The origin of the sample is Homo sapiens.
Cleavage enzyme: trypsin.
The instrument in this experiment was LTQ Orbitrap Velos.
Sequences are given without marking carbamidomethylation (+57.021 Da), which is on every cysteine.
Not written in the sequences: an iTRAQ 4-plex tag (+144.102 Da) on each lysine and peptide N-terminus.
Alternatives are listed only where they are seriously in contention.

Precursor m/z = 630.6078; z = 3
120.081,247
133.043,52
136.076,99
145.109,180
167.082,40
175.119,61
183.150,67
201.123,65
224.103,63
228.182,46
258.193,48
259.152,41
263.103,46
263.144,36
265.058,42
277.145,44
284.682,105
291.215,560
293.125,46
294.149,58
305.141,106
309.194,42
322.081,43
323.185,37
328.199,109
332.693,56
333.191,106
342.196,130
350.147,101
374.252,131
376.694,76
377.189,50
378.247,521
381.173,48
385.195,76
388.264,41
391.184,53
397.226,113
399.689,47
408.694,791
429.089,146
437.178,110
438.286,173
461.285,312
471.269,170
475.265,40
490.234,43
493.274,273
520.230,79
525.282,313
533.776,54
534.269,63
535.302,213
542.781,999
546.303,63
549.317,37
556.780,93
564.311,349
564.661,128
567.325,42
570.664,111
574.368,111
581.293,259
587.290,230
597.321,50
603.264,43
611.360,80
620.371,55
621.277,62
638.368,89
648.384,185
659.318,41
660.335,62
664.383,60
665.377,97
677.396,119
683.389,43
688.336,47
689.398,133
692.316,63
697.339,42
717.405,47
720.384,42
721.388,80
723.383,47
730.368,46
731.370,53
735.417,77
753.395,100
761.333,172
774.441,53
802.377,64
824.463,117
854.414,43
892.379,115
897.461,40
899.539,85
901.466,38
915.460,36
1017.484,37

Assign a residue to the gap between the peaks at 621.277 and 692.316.
Measured gap 71.039 versus residue mass 71.037: a match to alanine (A).

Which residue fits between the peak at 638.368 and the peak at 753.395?
Delta = 115.027; match: aspartate (D) (residue mass 115.027).

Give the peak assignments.
291.215 [y1 +K]; 525.282 [y3 +SM(+15.99)]; 263.144 [y3 2+]; 638.368 [y4 +L]; 753.395 [y5 +D]; 259.152 [b1 +N]; 520.230 [b3 +NM(+15.99)]; 621.277 [b4 +T]; 692.316 [b5 +A]; 374.252 [y2-CH4SO]; 461.285 [y3-CH4SO]; 574.368 [y4-CH4SO]; 689.398 [y5-CH4SO]; 603.264 [b4-H2O]; 761.333 [b6-H3PO4]; 892.379 [b7-H3PO4]; 120.081 [immonium F]; 145.109 [whole tag]

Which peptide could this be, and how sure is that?
NNM(+15.99)TAS(+79.97)MFDLSM(+15.99)K
Confidence: 0.95
Lower-ranked matches: none in contention

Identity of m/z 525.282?
It is y3 at m/z 525.282: the last 3 residues (SMK), charge 1+.